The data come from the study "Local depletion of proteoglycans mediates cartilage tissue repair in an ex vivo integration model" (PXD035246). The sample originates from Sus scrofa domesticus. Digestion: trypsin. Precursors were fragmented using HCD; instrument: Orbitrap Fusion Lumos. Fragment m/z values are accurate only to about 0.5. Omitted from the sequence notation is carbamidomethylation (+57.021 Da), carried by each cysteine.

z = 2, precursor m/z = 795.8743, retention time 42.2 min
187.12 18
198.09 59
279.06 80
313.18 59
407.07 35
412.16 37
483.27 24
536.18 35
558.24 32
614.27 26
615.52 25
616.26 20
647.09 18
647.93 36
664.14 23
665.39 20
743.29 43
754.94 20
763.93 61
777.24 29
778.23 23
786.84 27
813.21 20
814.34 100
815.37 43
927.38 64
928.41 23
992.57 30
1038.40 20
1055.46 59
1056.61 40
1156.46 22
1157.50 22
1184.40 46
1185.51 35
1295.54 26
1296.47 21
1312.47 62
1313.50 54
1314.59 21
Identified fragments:
279.06: b(2)
313.18: y(3)
407.07: b(3)
412.16: y(4)
483.27: y(5)
536.18: b(4)
614.27: y(6)
647.09: b(5)-NH3
664.14: b(5)
743.29: y(7)
777.24: b(6)
786.84: p-H2O^2+
814.34: y(8)
815.37: y(8) 13C
927.38: y(9)
928.41: y(9) 13C
1038.40: y(10)-NH3
1055.46: y(10)
1056.61: y(10) 13C
1184.40: y(11)
1185.51: y(11) 13C
1295.54: y(12)-NH3
1296.47: y(12)-NH3 13C
1312.47: y(12)
1313.50: y(12) 13C
Proposed sequence: MM[+15.9949]QEQLAEMAVSAK[+8.0142], probability 60% or M[+15.9949]MQEQLAEMAVSAK[+8.0142], probability 35%
Protein: Collagen type IX alpha 2 chain (COL9A2, A0A4X1VU67); Location: 660-673